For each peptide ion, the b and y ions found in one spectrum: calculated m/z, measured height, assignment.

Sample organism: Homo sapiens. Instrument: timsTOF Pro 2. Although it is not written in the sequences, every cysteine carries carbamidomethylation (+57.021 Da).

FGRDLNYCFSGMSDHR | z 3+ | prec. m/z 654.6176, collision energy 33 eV
  m/z: 1317.568 | h: 37 | annotation: b11
  m/z: 1259.493 | h: 18 | annotation: y10
  m/z: 1173.515 | h: 14 | annotation: b9
  m/z: 1096.430 | h: 26 | annotation: y9
  m/z: 1026.446 | h: 43 | annotation: b8
  m/z: 936.399 | h: 87 | annotation: y8
  m/z: 866.416 | h: 38 | annotation: b7
  m/z: 789.331 | h: 69 | annotation: y7
  m/z: 703.352 | h: 100 | annotation: b6
  m/z: 702.299 | h: 76 | annotation: y6
  m/z: 659.288 | h: 60 | annotation: b11^2
  m/z: 645.277 | h: 46 | annotation: y5
  m/z: 630.777 | h: 37 | annotation: b10^2
  m/z: 630.250 | h: 81 | annotation: y10^2
  m/z: 589.309 | h: 47 | annotation: b5
  m/z: 587.261 | h: 56 | annotation: b9^2
  m/z: 548.719 | h: 63 | annotation: y9^2
  m/z: 514.237 | h: 27 | annotation: y4
  m/z: 513.727 | h: 67 | annotation: b8^2
  m/z: 476.225 | h: 35 | annotation: b4
  m/z: 468.703 | h: 33 | annotation: y8^2
  m/z: 433.711 | h: 63 | annotation: b7^2
  m/z: 395.169 | h: 87 | annotation: y7^2
  m/z: 361.198 | h: 37 | annotation: b3
  m/z: 312.178 | h: 94 | annotation: y2

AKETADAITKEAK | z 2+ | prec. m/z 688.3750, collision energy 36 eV
  m/z: 1229.637 | h: 46 | annotation: b12
  m/z: 1176.611 | h: 55 | annotation: y11
  m/z: 1158.600 | h: 39 | annotation: b11
  m/z: 1047.568 | h: 29 | annotation: y10
  m/z: 946.520 | h: 31 | annotation: y9
  m/z: 875.483 | h: 32 | annotation: y8
  m/z: 800.415 | h: 27 | annotation: b8
  m/z: 760.456 | h: 23 | annotation: y7
  m/z: 689.419 | h: 46 | annotation: y6
  m/z: 687.331 | h: 52 | annotation: b7
  m/z: 616.294 | h: 91 | annotation: b6
  m/z: 576.335 | h: 49 | annotation: y5
  m/z: 501.267 | h: 65 | annotation: b5
  m/z: 347.193 | h: 46 | annotation: y3
  m/z: 329.182 | h: 57 | annotation: b3
  m/z: 200.139 | h: 100 | annotation: b2

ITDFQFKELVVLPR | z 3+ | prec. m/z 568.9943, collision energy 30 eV
  m/z: 1122.583 | h: 69 | annotation: b9
  m/z: 1100.683 | h: 60 | annotation: y9
  m/z: 953.614 | h: 66 | annotation: y8
  m/z: 825.519 | h: 71 | annotation: y7
  m/z: 796.446 | h: 67 | annotation: y13^2
  m/z: 752.361 | h: 37 | annotation: b6
  m/z: 745.922 | h: 82 | annotation: y12^2
  m/z: 696.477 | h: 76 | annotation: y6
  m/z: 688.408 | h: 100 | annotation: y11^2
  m/z: 583.393 | h: 89 | annotation: y5
  m/z: 484.324 | h: 67 | annotation: y4

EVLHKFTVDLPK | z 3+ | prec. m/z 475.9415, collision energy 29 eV
  m/z: 954.541 | h: 46 | annotation: b8
  m/z: 947.556 | h: 45 | annotation: y8
  m/z: 819.461 | h: 70 | annotation: y7
  m/z: 754.425 | h: 31 | annotation: b6
  m/z: 672.393 | h: 47 | annotation: y6
  m/z: 599.353 | h: 44 | annotation: y10^2
  m/z: 571.345 | h: 77 | annotation: y5
  m/z: 542.811 | h: 78 | annotation: y9^2
  m/z: 479.261 | h: 77 | annotation: b4
  m/z: 472.277 | h: 87 | annotation: y4
  m/z: 410.234 | h: 100 | annotation: y7^2
  m/z: 357.250 | h: 75 | annotation: y3
  m/z: 244.166 | h: 86 | annotation: y2

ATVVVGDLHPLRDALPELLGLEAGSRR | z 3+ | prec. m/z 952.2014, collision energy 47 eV
  m/z: 1373.754 | h: 33 | annotation: b13
  m/z: 1155.147 | h: 43 | annotation: b22^2
  m/z: 1034.083 | h: 6 | annotation: b20^2
  m/z: 1005.573 | h: 30 | annotation: b19^2
  m/z: 982.058 | h: 100 | annotation: y18^2
  m/z: 958.543 | h: 48 | annotation: y9
  m/z: 892.489 | h: 34 | annotation: b9
  m/z: 845.459 | h: 40 | annotation: y8
  m/z: 755.430 | h: 43 | annotation: b8
  m/z: 741.425 | h: 72 | annotation: y14^2
  m/z: 649.365 | h: 93 | annotation: y12^2
  m/z: 546.311 | h: 37 | annotation: y5
  m/z: 527.319 | h: 64 | annotation: b6
  m/z: 479.775 | h: 80 | annotation: y9^2
  m/z: 423.233 | h: 45 | annotation: y8^2
  m/z: 371.229 | h: 67 | annotation: b4

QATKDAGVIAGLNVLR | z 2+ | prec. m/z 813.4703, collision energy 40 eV
  m/z: 1325.790 | h: 56 | annotation: y13
  m/z: 1197.695 | h: 47 | annotation: y12
  m/z: 1082.668 | h: 60 | annotation: y11
  m/z: 1011.631 | h: 26 | annotation: y10
  m/z: 955.521 | h: 95 | annotation: b10
  m/z: 954.609 | h: 11 | annotation: y9
  m/z: 884.484 | h: 73 | annotation: b9
  m/z: 855.541 | h: 100 | annotation: y8
  m/z: 771.400 | h: 61 | annotation: b8
  m/z: 742.457 | h: 36 | annotation: y7
  m/z: 672.331 | h: 71 | annotation: b7
  m/z: 671.420 | h: 59 | annotation: y6
  m/z: 615.310 | h: 42 | annotation: b6
  m/z: 614.398 | h: 77 | annotation: y5
  m/z: 544.273 | h: 52 | annotation: b5
  m/z: 501.314 | h: 57 | annotation: y4
  m/z: 429.246 | h: 58 | annotation: b4
  m/z: 387.271 | h: 79 | annotation: y3
  m/z: 301.151 | h: 97 | annotation: b3

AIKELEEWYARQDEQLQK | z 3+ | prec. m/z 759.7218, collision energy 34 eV
  m/z: 1115.580 | h: 4 | annotation: y9
  m/z: 1066.026 | h: 6 | annotation: b17^2
  m/z: 1047.019 | h: 9 | annotation: y16^2
  m/z: 1001.997 | h: 2 | annotation: b16^2
  m/z: 999.515 | h: 5 | annotation: b8
  m/z: 982.971 | h: 10 | annotation: y15^2
  m/z: 945.455 | h: 3 | annotation: b15^2
  m/z: 918.450 | h: 12 | annotation: y14^2
  m/z: 888.442 | h: 6 | annotation: y7
  m/z: 881.426 | h: 1 | annotation: b14^2
  m/z: 861.908 | h: 5 | annotation: y13^2
  m/z: 816.904 | h: 6 | annotation: b13^2
  m/z: 813.435 | h: 3 | annotation: b7
  m/z: 797.386 | h: 6 | annotation: y12^2
  m/z: 760.384 | h: 100 | annotation: y6
  m/z: 759.391 | h: 5 | annotation: b12^2
  m/z: 732.865 | h: 3 | annotation: y11^2
  m/z: 684.393 | h: 6 | annotation: b6
  m/z: 645.357 | h: 8 | annotation: y5
  m/z: 639.826 | h: 4 | annotation: y10^2
  m/z: 558.294 | h: 10 | annotation: y9^2
  m/z: 555.350 | h: 3 | annotation: b5
  m/z: 522.775 | h: 4 | annotation: y8^2
  m/z: 516.314 | h: 7 | annotation: y4
  m/z: 500.261 | h: 1 | annotation: b8^2
  m/z: 442.266 | h: 13 | annotation: b4
  m/z: 388.255 | h: 4 | annotation: y3
  m/z: 275.171 | h: 4 | annotation: y2

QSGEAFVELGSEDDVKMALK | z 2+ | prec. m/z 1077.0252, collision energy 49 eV
  m/z: 1533.783 | h: 57 | annotation: y14
  m/z: 1434.714 | h: 54 | annotation: y13
  m/z: 1349.586 | h: 47 | annotation: b13
  m/z: 1305.672 | h: 36 | annotation: y12
  m/z: 1192.588 | h: 100 | annotation: y11
  m/z: 1135.566 | h: 72 | annotation: y10
  m/z: 919.492 | h: 51 | annotation: y8
  m/z: 848.378 | h: 65 | annotation: b8
  m/z: 719.336 | h: 52 | annotation: b7
  m/z: 689.438 | h: 61 | annotation: y6
  m/z: 620.267 | h: 16 | annotation: b6
  m/z: 473.199 | h: 80 | annotation: b5
  m/z: 402.162 | h: 53 | annotation: b4

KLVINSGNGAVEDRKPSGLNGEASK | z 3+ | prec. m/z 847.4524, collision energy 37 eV
  m/z: 1297.675 | h: 16 | annotation: b13
  m/z: 1206.628 | h: 52 | annotation: y24^2
  m/z: 1154.106 | h: 100 | annotation: b23^2
  m/z: 1150.085 | h: 52 | annotation: y23^2
  m/z: 1100.551 | h: 40 | annotation: y22^2
  m/z: 1044.009 | h: 32 | annotation: y21^2
  m/z: 986.988 | h: 59 | annotation: y20^2
  m/z: 959.479 | h: 44 | annotation: y10
  m/z: 883.500 | h: 77 | annotation: b9
  m/z: 791.439 | h: 88 | annotation: b15^2
  m/z: 649.341 | h: 51 | annotation: b13^2
  m/z: 454.339 | h: 40 | annotation: b4

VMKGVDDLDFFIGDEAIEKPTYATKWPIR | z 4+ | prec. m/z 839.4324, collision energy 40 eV
  m/z: 1489.816 | h: 10 | annotation: y12
  m/z: 1267.603 | h: 63 | annotation: b11
  m/z: 1249.142 | h: 68 | annotation: y21^2
  m/z: 1232.679 | h: 49 | annotation: y10
  m/z: 1191.628 | h: 84 | annotation: y20^2
  m/z: 1135.626 | h: 46 | annotation: y9
  m/z: 1120.534 | h: 27 | annotation: b10
  m/z: 1118.094 | h: 81 | annotation: y19^2
  m/z: 1044.560 | h: 94 | annotation: y18^2
  m/z: 1034.578 | h: 29 | annotation: y8
  m/z: 997.974 | h: 46 | annotation: b18^2
  m/z: 988.018 | h: 56 | annotation: y17^2
  m/z: 973.466 | h: 72 | annotation: b9
  m/z: 959.507 | h: 63 | annotation: y16^2
  m/z: 901.994 | h: 78 | annotation: y15^2
  m/z: 871.515 | h: 30 | annotation: y7
  m/z: 858.439 | h: 24 | annotation: b8
  m/z: 841.393 | h: 66 | annotation: b15^2
  m/z: 837.472 | h: 83 | annotation: y14^2
  m/z: 801.954 | h: 56 | annotation: y13^2
  m/z: 800.478 | h: 39 | annotation: y6
  m/z: 776.871 | h: 71 | annotation: b14^2
  m/z: 745.412 | h: 60 | annotation: y12^2
  m/z: 745.355 | h: 19 | annotation: b7
  m/z: 719.358 | h: 100 | annotation: b13^2
  m/z: 680.890 | h: 59 | annotation: y11^2
  m/z: 634.305 | h: 55 | annotation: b11^2
  m/z: 630.328 | h: 28 | annotation: b6
  m/z: 616.843 | h: 23 | annotation: y10^2
  m/z: 571.335 | h: 47 | annotation: y4
  m/z: 568.317 | h: 81 | annotation: y9^2
  m/z: 560.771 | h: 76 | annotation: b10^2
  m/z: 515.301 | h: 44 | annotation: b5
  m/z: 487.237 | h: 74 | annotation: b9^2
  m/z: 416.233 | h: 23 | annotation: b4
  m/z: 385.256 | h: 73 | annotation: y3

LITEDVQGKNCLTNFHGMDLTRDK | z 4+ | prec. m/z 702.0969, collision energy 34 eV
  m/z: 1472.741 | h: 9 | annotation: b13
  m/z: 1219.589 | h: 54 | annotation: y10
  m/z: 1175.057 | h: 24 | annotation: y20^2
  m/z: 1072.520 | h: 26 | annotation: y9
  m/z: 1068.010 | h: 77 | annotation: y18^2
  m/z: 1003.980 | h: 41 | annotation: y17^2
  m/z: 975.470 | h: 71 | annotation: y16^2
  m/z: 935.461 | h: 49 | annotation: y8
  m/z: 911.422 | h: 45 | annotation: y15^2
  m/z: 854.401 | h: 100 | annotation: y14^2
  m/z: 799.420 | h: 34 | annotation: b7
  m/z: 747.400 | h: 34 | annotation: y6
  m/z: 736.874 | h: 9 | annotation: b13^2
  m/z: 717.843 | h: 93 | annotation: y12^2
  m/z: 632.373 | h: 90 | annotation: y5
  m/z: 572.293 | h: 44 | annotation: b5
  m/z: 536.764 | h: 89 | annotation: y9^2
  m/z: 468.234 | h: 51 | annotation: y8^2
  m/z: 328.223 | h: 74 | annotation: b3
  m/z: 227.175 | h: 83 | annotation: b2